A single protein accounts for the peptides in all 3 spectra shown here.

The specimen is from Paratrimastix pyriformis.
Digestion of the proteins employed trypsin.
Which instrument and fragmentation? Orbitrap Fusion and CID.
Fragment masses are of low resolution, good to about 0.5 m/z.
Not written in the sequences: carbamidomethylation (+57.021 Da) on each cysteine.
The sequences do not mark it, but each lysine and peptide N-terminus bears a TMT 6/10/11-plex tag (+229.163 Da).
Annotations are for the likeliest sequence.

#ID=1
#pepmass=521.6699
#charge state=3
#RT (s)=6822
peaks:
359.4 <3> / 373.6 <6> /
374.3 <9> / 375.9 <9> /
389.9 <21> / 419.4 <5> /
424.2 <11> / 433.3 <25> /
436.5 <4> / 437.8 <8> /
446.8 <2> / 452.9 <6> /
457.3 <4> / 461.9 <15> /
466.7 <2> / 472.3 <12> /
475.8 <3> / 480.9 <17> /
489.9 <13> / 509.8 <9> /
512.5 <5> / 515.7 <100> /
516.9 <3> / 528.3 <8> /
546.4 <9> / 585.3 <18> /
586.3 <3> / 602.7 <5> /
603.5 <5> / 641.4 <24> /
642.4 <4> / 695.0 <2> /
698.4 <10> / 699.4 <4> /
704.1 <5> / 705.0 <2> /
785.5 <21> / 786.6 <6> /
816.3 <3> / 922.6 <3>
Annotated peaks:
ion	m/z
y4	472.3
y5 +I	585.3
y6 +L	698.4
y7 +S	785.5
y8 +H	922.6
y8^2+	461.9
b2 +VQ	457.3
b3 +A	528.3
b4 +L	641.4
b5^2+ +H	389.9
b6^2+ +S	433.3
b7^2+ +L	489.9
b8^2+ +I	546.4
b11^2+ +ILA	695.0
b6-H2O^2+	424.2
b7-H2O^2+	480.9
y9-NH3^2+ or y9-H2O^2+	509.8
precursor-H2O^3+	515.7
y5 M+1	586.3
b4 M+1	642.4
y6 M+1	699.4
y7 M+1	786.6
First choice: VQALHSLIILAR [99%]

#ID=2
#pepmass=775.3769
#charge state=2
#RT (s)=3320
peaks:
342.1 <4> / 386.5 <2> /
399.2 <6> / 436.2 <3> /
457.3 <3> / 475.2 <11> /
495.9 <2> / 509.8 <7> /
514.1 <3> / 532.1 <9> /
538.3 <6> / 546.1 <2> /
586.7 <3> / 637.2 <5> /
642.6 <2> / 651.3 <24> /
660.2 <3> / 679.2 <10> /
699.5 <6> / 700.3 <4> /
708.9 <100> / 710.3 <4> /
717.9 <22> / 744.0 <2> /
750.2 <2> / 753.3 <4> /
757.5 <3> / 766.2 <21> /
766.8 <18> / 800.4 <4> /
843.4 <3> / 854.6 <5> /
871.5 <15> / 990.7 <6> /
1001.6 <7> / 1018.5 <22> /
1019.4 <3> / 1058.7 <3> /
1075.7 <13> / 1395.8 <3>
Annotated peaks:
ion	m/z
y4	475.2
y5 +G	532.1
y6 +F	679.2
y7 +A	750.2
b2 +RA	457.3
b4 +NQ	699.5
b5 +T	800.4
b6 +A	871.5
b7 +F	1018.5
b8 +G	1075.7
b10^2+ +PE	651.3
b11^2+ +D	708.9
y5-H2O	514.1
b6-NH3	854.6
b7-NH3	1001.6
a6	843.4
precursor-H2O^2+	766.2
b7 M+1	1019.4
First choice: RANQTAFGPEDD [99%]

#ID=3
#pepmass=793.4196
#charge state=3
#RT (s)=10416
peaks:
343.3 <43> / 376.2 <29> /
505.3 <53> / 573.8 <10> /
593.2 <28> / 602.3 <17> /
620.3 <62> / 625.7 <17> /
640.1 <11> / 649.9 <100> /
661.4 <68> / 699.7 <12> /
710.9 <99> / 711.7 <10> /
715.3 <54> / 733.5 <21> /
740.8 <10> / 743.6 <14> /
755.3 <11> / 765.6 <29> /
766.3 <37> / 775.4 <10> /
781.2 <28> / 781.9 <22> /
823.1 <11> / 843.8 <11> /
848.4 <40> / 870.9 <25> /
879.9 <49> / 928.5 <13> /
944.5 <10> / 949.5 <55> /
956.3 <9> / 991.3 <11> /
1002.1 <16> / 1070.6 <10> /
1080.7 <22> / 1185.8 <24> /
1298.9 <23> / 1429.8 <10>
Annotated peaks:
ion	m/z
y1 +K	376.2
y2 +E	505.3
y3 +D	620.3
y4 +L	733.5
y5 +D	848.4
y6 +T	949.5
y7 +M	1080.7
b1 +I	343.3
b5	755.3
b8 +SLD	1070.6
b9 +D	1185.8
b9^2+	593.2
b10 +L	1298.9
b10^2+	649.9
b11 +M	1429.8
b11^2+	715.3
b12^2+ +T	766.3
b14^2+ +DL	879.9
b16^2+ +DE	1002.1
y3-H2O	602.3
b14-H2O^2+	870.9
b15-H2O^2+	928.5
First choice: IPSLDSLDDLMTDLDEK [99%]

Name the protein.
Interferon-related developmental regulator N-terminal domain-containing protein (PAPYR_4006, A0ABQ8UL64).

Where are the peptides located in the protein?
IPSLDSLDDLMTDLDEK (49-65), VQALHSLIILAR (71-82), RANQTAFGPEDD (435-446).

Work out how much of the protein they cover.
Together they cover 41 out of 446 residues (9%).